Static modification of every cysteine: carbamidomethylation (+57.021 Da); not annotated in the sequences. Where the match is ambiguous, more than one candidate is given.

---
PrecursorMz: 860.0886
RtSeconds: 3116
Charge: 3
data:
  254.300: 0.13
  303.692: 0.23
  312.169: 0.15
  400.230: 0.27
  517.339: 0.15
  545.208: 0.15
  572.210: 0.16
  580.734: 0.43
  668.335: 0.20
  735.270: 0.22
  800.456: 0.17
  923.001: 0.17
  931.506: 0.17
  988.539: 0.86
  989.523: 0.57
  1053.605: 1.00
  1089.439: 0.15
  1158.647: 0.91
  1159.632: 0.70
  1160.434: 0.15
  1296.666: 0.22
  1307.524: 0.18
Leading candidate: GDFDHYPEQAFLGIGGLEDLEKK, 0.90
Bond coverage: 9 of 22; From protein: ATP synthase subunit beta (atpD, A0A9R0UD36); Residues: 446-468; Organism: Amycolatopsis mediterranei; Residues the ladder does not order: G1-H5, P7-Q9, G13-I14, G16-D19, L20-K23
What each peak is:
y4: 517.339
b9(2+): 545.208
b5: 572.210
b10(2+): 580.734
b6: 735.270
y15-H2O(2+): 800.456
y8: 931.506
y9: 988.539
b9: 1089.439
y11: 1158.647
b11: 1307.524

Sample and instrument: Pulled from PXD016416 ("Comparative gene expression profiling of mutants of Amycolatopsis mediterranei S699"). The sample was sourced from Amycolatopsis mediterranei S699. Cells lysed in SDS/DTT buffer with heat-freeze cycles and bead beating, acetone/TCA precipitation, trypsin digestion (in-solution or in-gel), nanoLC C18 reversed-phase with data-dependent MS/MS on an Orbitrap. Sample conditions: material: cells. Proteins were proteolysed with trypsin. Instrument of acquisition: Q Exactive.